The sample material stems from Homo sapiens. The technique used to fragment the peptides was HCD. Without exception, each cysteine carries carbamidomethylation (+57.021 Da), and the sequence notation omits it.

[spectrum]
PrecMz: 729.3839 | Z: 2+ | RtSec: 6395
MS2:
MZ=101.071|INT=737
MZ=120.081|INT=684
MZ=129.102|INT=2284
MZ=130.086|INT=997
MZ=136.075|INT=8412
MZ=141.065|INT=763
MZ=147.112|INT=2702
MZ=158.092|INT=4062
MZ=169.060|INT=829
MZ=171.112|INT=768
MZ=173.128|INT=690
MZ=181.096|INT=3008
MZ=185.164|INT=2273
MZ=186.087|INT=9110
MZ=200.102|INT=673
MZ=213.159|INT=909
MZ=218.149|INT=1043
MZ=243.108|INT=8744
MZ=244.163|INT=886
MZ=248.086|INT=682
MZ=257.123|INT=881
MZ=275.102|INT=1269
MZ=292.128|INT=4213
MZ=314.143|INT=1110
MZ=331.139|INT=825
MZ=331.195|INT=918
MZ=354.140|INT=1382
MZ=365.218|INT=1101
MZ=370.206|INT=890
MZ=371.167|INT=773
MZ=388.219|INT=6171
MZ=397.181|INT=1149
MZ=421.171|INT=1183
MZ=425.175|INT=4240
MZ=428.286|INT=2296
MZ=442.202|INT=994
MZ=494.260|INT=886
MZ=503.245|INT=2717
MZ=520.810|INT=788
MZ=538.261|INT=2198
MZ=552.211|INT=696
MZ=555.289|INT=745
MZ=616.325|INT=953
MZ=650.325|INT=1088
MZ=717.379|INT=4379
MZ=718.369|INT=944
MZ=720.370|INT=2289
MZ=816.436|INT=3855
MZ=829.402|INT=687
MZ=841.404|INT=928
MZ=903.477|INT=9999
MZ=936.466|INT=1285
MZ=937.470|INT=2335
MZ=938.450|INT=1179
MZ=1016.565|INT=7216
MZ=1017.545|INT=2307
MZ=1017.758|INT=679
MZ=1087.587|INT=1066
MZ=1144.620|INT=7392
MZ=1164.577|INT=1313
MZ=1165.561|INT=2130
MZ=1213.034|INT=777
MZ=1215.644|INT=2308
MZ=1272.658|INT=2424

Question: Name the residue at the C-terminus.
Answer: K (lysine).

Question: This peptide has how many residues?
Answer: Residue count: 16.

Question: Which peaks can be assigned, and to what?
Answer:
147.11	y1 +K
331.20	y3 +PS
388.22	y4 +G
503.25	y5 +D
616.33	y6 +I
717.38	y7 +T
816.44	y8 +V
903.48	y9 +S
1016.57	y10 +L
1087.59	y11 +A
1144.62	y12 +G
1215.64	y13 +A
1272.66	y14 +G
186.09	b2 +NA
243.11	b3 +G
314.14	b4 +A
371.17	b5 +G
442.20	b6 +A
555.29	b7 +L
129.10	y1-H2O
130.09	y1-NH3
370.21	y4-H2O
169.06	b2-NH3
354.14	b5-NH3
425.18	b6-NH3
538.26	b7-NH3
158.09	a2
720.37	parent-H2O++
200.10	AGA internal
257.12	AGAG internal

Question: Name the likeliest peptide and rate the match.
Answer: NAGAGALSVTIDGPSK
Assignment confidence: 0.99

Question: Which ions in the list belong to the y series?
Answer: y1, y3, y4, y5, y6, y7, y8, y9, y10, y11, y12, y13 and y14.